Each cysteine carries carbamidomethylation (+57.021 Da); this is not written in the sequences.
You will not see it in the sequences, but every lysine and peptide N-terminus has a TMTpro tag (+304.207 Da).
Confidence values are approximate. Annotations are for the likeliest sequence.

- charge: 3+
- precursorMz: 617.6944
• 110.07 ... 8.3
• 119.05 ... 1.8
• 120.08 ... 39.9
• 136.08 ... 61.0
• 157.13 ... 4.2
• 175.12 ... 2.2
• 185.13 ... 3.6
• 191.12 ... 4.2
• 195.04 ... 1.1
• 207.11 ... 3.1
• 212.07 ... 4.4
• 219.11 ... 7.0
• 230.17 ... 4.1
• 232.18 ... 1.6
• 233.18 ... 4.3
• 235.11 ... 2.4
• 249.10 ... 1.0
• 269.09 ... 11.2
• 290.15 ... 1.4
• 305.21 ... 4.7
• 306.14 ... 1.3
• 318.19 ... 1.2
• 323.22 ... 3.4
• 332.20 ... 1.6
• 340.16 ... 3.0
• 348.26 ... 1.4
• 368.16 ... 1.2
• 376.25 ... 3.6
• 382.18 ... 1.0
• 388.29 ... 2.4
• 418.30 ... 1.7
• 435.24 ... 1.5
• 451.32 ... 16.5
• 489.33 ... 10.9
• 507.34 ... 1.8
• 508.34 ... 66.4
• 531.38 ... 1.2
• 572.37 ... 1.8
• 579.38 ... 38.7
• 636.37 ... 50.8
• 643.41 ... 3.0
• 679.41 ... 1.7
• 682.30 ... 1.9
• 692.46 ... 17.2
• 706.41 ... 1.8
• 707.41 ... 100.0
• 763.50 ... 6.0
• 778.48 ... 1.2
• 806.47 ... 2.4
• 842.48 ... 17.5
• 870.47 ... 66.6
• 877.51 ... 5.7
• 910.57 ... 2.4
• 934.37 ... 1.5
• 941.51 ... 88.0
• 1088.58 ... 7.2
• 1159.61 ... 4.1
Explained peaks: 451.32 y1+ +K | 508.34 y2+ +G | 579.38 y3+ +A | 692.46 y4+ +L | 763.50 y5+ +A | 910.57 y6+ +F | 376.25 b1+ +A | 489.33 b2+ +L | 636.37 b3+ +M[Oxidation] | 707.41 b4+ +A | 870.47 b5+ +Y | 941.51 b6+ +A | 1088.58 b7+ +F | 1159.61 b8+ +A | 572.37 b3-CH4SO+ | 643.41 b4-CH4SO+ | 806.47 b5-CH4SO+ | 877.51 b6-CH4SO+ | 348.26 a1+ | 679.41 a4+ | 842.48 a5+ | 157.13 AL-CO internal | 185.13 AL internal | 191.12 AF-CO internal | 207.11 AY-CO internal | 219.11 AF internal | 235.11 AY internal | 290.15 AFA internal | 306.14 AYA internal | 332.20 FAL internal | 382.18 YAF internal | 120.08 imm. F | 136.08 imm. Y | 305.21 cleaved tag
Plausible peptides:
1) ALM[Oxidation]AYAFALAGK | very strong
Modified residues: oxidation on M3
Formula: C74[13C]14H141N15[15N]4O21S
Error: -0.4 ppm
Bond coverage: 11 of 11
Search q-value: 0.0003
Measured neutral mass: 1850.061 Da

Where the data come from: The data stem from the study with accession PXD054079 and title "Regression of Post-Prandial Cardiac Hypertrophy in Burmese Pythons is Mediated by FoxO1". The sample was sourced from Python bivittatus. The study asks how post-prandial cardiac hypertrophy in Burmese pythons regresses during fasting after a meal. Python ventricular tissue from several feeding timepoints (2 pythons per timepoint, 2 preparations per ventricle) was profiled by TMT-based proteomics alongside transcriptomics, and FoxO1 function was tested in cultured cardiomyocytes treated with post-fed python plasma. The sample: material: heart ventricle tissue; mixed: pooled feeding timepoints (TMT multiplex). Protease: trypsin. Instrument for these spectra: Q Exactive HF-X. Where isotope peaks gave a fragment's charge, it was converted to its singly charged m/z.